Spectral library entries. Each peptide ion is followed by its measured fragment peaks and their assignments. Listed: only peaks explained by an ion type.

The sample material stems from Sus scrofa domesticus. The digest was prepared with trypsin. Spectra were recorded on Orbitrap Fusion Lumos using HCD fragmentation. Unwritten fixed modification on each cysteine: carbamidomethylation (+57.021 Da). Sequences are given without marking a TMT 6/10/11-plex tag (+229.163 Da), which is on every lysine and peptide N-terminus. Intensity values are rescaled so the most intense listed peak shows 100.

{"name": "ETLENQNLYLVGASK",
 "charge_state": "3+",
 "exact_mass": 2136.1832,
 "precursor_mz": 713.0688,
 "peak_list": {"136.075": [22, "imm Y"], "230.170": [100, "whole tag"], "243.108": [12, "internal-NQ"], "249.159": [11, "internal-LY-CO"], "277.154": [5, "internal-LY"], "359.213": [9, "b1"], "376.276": [41, "y1"], "460.260": [26, "b2"], "463.308": [29, "y2"], "534.345": [20, "y3"], "545.350": [8, "a3"], "555.334": [6, "b3-H2O"], "573.345": [59, "b3"], "591.366": [89, "y4"], "674.392": [10, "a4"], "690.434": [36, "y5"], "702.387": [76, "b4"], "803.518": [15, "y6"], "816.430": [37, "b5"], "916.494": [7, "a6"], "944.488": [35, "b6"], "966.582": [8, "y7"], "1030.536": [8, "a7"], "1041.505": [9, "b7-NH3"], "1058.530": [49, "b7"], "1171.614": [12, "b8"]}}
Posterior probability: 99%

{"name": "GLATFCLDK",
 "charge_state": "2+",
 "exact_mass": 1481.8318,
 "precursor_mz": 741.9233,
 "peak_list": {"230.170": [100, "whole tag"], "259.196": [5, "a1"], "287.191": [21, "b1"], "372.281": [17, "a2"], "376.276": [73, "y1"], "400.276": [23, "b2"], "443.318": [7, "a3"], "471.313": [24, "b3"], "491.303": [9, "y2"], "544.365": [5, "a4"], "572.361": [20, "b4"], "604.387": [7, "y3"], "691.434": [6, "a5"], "719.429": [6, "b5"], "764.417": [8, "y4"], "851.465": [9, "a6"], "879.460": [10, "b6"], "911.485": [6, "y5"], "1012.533": [8, "y6"], "1083.577": [6, "y7"], "1107.569": [12, "b8"]}}
Posterior probability: 99%

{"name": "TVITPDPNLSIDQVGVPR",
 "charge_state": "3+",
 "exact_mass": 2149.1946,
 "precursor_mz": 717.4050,
 "peak_list": {"158.092": [5, "y1-NH3"], "173.128": [8, "internal-LS-CO"], "175.119": [20, "y1"], "184.108": [10, "internal-PN-CO"], "185.092": [5, "internal-PD-CO"], "200.139": [5, "internal-NL-CO"], "201.123": [7, "internal-LS"], "212.103": [44, "internal-PN"], "213.087": [20, "internal-PD"], "228.134": [5, "internal-NL"], "230.170": [54, "whole tag"], "244.092": [9, "internal-DQ"], "255.145": [29, "y2-NH3"], "272.171": [36, "y2"], "325.187": [8, "internal-PNL"], "331.218": [25, "b1"], "343.161": [4, "internal-DQV"], "371.240": [6, "y3"], "400.182": [6, "internal-DQVG"], "402.291": [11, "a2"], "424.182": [5, "internal-PDPN"], "428.261": [29, "y4"], "430.286": [57, "b2"], "515.375": [10, "a3"], "527.330": [14, "y5"], "543.371": [65, "b3"], "616.423": [8, "a4"], "626.408": [15, "b4-H2O"], "638.361": [10, "y6-NH3"], "644.418": [86, "b4"], "655.388": [48, "y6"], "770.414": [41, "y7"], "856.497": [100, "b6"], "883.498": [26, "y8"], "970.530": [55, "y9"], "1067.592": [14, "b8"], "1083.613": [15, "y10"], "1197.656": [8, "y11"], "1294.708": [6, "y12"]}}
Posterior probability: 99%

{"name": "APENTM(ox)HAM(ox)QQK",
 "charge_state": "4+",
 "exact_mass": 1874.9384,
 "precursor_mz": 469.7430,
 "peak_list": {"110.071": [15, "imm H"], "181.107": [4, "internal-HA-CO"], "209.103": [6, "internal-HA"], "230.169": [44, "whole tag"], "273.212": [17, "a1"], "285.101": [4, "internal-M(ox)H"], "301.206": [100, "b1"], "376.275": [45, "y1"], "390.213": [3, "y4++"], "487.307": [13, "y2-NH3"], "499.307": [10, "a3"], "504.332": [12, "y2"], "513.750": [4, "b7++"], "527.302": [20, "b3"], "549.266": [6, "b8++"], "615.365": [12, "y3-NH3"], "632.392": [6, "y3"], "641.344": [10, "b4"], "715.427": [8, "y4-CH4SO"], "786.465": [7, "y5-CH4SO"], "825.431": [5, "b6-CH4SO"], "872.402": [5, "b6-NH3"], "889.428": [6, "b6"]}}
Posterior probability: 99%

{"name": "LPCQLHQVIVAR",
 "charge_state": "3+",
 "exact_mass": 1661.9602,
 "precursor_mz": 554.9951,
 "peak_list": {"110.071": [69, "imm H"], "158.092": [12, "y1-NH3"], "175.119": [42, "y1"], "185.165": [9, "internal-VI-CO"], "200.139": [10, "internal-QV-CO"], "213.160": [12, "internal-VI"], "228.134": [15, "internal-QV"], "229.129": [18, "y2-NH3"], "230.096": [8, "internal-PC-CO"], "230.170": [65, "whole tag"], "246.156": [10, "y2"], "258.090": [17, "internal-PC"], "266.125": [19, "internal-HQ"], "315.259": [29, "a1"], "328.198": [13, "y3-NH3"], "341.218": [12, "internal-QVI"], "343.254": [100, "b1"], "345.224": [16, "y3"], "365.193": [10, "internal-HQV"], "386.149": [26, "internal-PCQ"], "411.751": [9, "y7++"], "458.308": [29, "y4"], "478.277": [8, "internal-LHQV"], "489.773": [14, "b6++"], "499.233": [8, "internal-PCQL"], "557.375": [46, "y5"], "572.343": [13, "a3"], "600.338": [43, "b3"], "668.409": [20, "y6-NH3"], "685.435": [80, "y6"], "700.401": [36, "b10-H2O++"], "728.395": [82, "b4"], "813.485": [20, "a5"], "822.493": [49, "y7"], "841.479": [40, "b5"], "935.577": [13, "y8"]}}
Posterior probability: 99%